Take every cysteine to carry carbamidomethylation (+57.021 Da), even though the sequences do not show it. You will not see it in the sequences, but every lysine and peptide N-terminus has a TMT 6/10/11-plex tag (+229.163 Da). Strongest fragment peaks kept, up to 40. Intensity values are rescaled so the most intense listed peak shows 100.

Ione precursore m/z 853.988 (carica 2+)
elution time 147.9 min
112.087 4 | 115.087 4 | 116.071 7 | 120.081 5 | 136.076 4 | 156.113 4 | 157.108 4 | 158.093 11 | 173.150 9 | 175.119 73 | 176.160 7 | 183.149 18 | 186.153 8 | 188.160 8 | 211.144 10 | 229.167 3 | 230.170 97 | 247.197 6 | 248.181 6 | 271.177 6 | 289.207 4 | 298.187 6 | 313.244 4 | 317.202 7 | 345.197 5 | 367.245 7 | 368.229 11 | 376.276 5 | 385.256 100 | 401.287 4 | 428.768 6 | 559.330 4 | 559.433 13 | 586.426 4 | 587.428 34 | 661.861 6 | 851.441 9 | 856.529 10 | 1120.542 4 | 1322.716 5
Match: KPGDFGFDPLR
Assignment confidence: highly likely, 90%
Other candidates: none in contention
Modified residues: only the fixed ones
Share of listed intensity explained: 79%
Protein: Light harvesting protein (Lhcf2, R1ED82)
Location: 146-156
Precursor neutral mass: 1705.961 Da
Order taken from the database: P2-D4, F5-D8, P9-L10
Annotation: 112.087 R-NH3 immonium | 120.081 F immonium | 157.108 y1-H2O | 158.093 y1-NH3 | 175.119 y1 | 183.149 int. PL-CO | 211.144 int. PL | 230.170 cleaved tag | 271.177 y2-NH3 | 367.245 y3-H2O | 368.229 y3-NH3 | 385.256 y3 | 559.433 a1 | 587.428 b1 | 661.861 b8²⁺ | 851.441 y7 | 856.529 b4 | 1120.542 y10 | 1322.716 b8

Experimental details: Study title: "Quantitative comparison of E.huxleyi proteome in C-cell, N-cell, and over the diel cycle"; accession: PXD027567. Sample source (organism): Emiliania huxleyi. Protein digestion was performed with trypsin. Which instrument and fragmentation? Q Exactive HF and HCD.